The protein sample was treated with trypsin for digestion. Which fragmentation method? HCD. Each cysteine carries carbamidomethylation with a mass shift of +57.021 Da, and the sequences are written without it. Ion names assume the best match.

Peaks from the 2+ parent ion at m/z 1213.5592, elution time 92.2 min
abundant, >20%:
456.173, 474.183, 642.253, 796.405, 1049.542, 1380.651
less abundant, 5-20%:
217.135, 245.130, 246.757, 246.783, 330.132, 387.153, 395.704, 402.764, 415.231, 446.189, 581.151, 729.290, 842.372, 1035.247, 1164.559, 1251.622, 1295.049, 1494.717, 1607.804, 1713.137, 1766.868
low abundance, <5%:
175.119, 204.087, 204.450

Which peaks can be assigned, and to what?
175.119 y1 +R | 796.405 y6 | 1049.542 y9 +PGV | 1164.559 y10 +D | 1251.622 y11 +S | 1380.651 y12 +E | 1766.868 y15 +CLI | 330.132 b3 +(+42.01)-TDA | 387.153 b4 +G | 474.183 b5 +S | 456.173 b5-H2O | 642.253 b6-H2O | 446.189 a5

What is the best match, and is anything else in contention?
(+42.01)-TDAGSWCLIESDPGVFTEMLR
ID confidence: firm

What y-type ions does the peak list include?
y1, y6, y9, y10, y11, y12 and y15.

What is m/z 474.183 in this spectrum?
The peak at m/z 474.183 is the ion b5, which here means the first 5 residues (TDAGS), charge 1+.